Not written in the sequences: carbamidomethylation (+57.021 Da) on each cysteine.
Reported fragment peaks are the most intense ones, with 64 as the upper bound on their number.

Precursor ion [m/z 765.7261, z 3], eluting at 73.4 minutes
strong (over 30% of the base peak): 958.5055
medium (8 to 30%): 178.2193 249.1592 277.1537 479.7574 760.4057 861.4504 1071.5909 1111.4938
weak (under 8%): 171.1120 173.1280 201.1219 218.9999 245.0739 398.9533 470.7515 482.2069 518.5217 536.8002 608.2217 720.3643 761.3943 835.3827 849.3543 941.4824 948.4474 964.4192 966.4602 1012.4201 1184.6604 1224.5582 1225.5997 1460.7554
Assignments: 760.4057 is y6, 861.4504 is y7 +T, 958.5055 is y8 +P, 479.7574 is y8++, 1071.5909 is y9 +L, 1184.6604 is y10 +I, 277.1537 is b2 +YL, 720.3643 is b6, 835.3827 is b7 +D, 964.4192 is b8 +E, 1111.4938 is b9 +F, 941.4824 is y8-NH3, 470.7515 is y8-H2O++, 249.1592 is a2
Peptide call: YLVQDTDEFILPTGANK[+114.0429]TR
Est. probability: 0.99
Mods: a diglycine remnant of ubiquitin on K17
Calculated mass: 2294.1543 Da
Precursor error: +1.0 ppm
Explained intensity: 74%
Cleavages seen: 9 of 18
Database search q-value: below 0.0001
Measured neutral mass: 2294.156 Da
Residues the ladder does not order: Y1-L2, V3-T6, G14-R19

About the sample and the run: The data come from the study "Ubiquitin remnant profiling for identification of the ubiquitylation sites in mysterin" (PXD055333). Sample organism: Homo sapiens. Recorded for this sample: strain: HEK293T; material: cells; genotype: mysterin RING finger mutant (H4014N) overexpression; extract: K-ε-GG ubiquitin remnant peptide enrichment. Protease: trypsin. Instrument: Orbitrap Fusion Lumos, HCD.